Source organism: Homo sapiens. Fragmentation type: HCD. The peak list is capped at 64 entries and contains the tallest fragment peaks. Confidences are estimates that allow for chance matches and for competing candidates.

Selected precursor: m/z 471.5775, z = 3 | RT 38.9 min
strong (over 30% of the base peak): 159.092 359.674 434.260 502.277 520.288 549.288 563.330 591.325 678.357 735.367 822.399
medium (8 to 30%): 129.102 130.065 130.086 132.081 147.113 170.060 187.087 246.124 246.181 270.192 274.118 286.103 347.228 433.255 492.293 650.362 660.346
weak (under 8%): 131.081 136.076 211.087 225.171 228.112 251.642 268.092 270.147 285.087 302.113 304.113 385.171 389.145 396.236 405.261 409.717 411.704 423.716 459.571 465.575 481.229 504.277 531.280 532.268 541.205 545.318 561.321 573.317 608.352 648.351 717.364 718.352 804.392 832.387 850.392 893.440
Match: RLYSASWDSTVK, probability 0.99
PTMs: none
Molecular formula: C63H97N17O20
Error: +0.8 ppm
Intensity explained: 86%
From protein: Protein FAN (NSMAF, Q92636)
Location: 726-737
Measured neutral mass: 1411.711 Da
Order not fixed by the main ion series: R1-L2
Ion assignments: y(5) (549.288) | b(5) (591.325) | immonium W (159.092) | b(4) (520.288) | b(4)-H2O (502.277) | b(6) (678.357) | y(6) (735.367) | a(5) (563.330) | y(4) (434.260) | y(7) (822.399) | y(6)-NH3 2+ (359.674) | b(6)-H2O (660.346) | b(3) (433.255) | SW-CO internal (246.124) | y(1) (147.113) | a(6) (650.362) | DST-H2O internal (286.103) | y(2) (246.181) | SW internal (274.118) | a(4) (492.293) | y(1)-H2O (129.102) | b(2) (270.192) | y(1)-NH3 (130.086) | y(3) (347.228) | immonium Y (136.076) | a(3) (405.261) | y(7)-H2O (804.392) | DST internal (304.113) | SWD internal (389.145) | b(7)-H2O 2+ (423.716) | precursor-H2O 3+ (465.575) | y(5)-H2O (531.280) | WD internal (302.113) | b(8)-H2O 2+ (481.229) | b(5)-H2O (573.317) | y(7) 2+ (411.704) | y(8) (893.440) | b(4)-H2O 2+ (251.642)